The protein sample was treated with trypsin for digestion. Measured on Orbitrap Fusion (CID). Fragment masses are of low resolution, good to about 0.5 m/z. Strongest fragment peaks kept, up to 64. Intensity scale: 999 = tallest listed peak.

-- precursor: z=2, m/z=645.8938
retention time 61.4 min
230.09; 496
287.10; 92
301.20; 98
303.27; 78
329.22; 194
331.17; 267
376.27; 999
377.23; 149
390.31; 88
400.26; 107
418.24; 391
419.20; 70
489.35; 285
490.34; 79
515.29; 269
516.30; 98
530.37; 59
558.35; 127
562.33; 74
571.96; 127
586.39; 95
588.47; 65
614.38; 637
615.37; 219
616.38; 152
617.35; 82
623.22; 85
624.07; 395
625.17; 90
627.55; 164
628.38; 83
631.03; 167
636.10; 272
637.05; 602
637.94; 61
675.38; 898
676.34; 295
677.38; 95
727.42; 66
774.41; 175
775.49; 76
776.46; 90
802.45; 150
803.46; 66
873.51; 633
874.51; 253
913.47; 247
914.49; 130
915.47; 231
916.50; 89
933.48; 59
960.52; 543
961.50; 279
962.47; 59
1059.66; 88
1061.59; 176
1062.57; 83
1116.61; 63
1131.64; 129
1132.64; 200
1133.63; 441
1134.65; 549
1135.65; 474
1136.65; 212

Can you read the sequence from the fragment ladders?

With m/z 645.8938 and charge 2+, the precursor has a neutral mass of 1289.773 Da.

y ions in order from the C-terminus, measured from water plus a proton (19.018):
y1 376.27: +357.25 = K(+229.16)
y2 489.35: +113.08 = L/I
y3 675.38: +186.03 = W
y4 776.46: +101.08 = T
y5 873.51: +97.05 = P
y6 960.52: +87.01 = S
From the last y ion up to MH+: 330.26 = T with the terminal +229.16

From the N-terminus, the b series, with one proton (1.007) as its origin:
b1 331.17: +330.16 = T with the terminal +229.16
b2 418.24: +87.07 = S
b3 515.29: +97.05 = P
b5 802.45: +287.16 = a gap that may be M + R, or T + W (this step gives no order)
b6 915.47: +113.02 = L/I
The gap from the last b ion to the whole peptide (MH+, less water) is 357.30, which corresponds to K(+229.16)

The peptide matched here is (tmt)-TSPTWLK(tmt); its mass is calculated as 1289.775 Da. Note that the steps do not separate L from I.

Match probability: 99%
Marked peaks: 303.27 is a(1); 331.17 is b(1); 376.27 is y(1); 377.23 is y(1) M+1; 390.31 is a(2); 400.26 is b(2)-H2O; 418.24 is b(2); 419.20 is b(2) M+1; 489.35 is y(2); 490.34 is y(2) M+1; 515.29 is b(3); 516.30 is b(3) M+1; 588.47 is a(4); 637.05 is precursor-H2O²⁺; 675.38 is y(3); 676.34 is y(3) M+1; 774.41 is a(5); 776.46 is y(4); 802.45 is b(5); 803.46 is b(5) M+1; 873.51 is y(5); 874.51 is y(5) M+1; 915.47 is b(6); 916.50 is b(6) M+1; 960.52 is y(6); 961.50 is y(6) M+1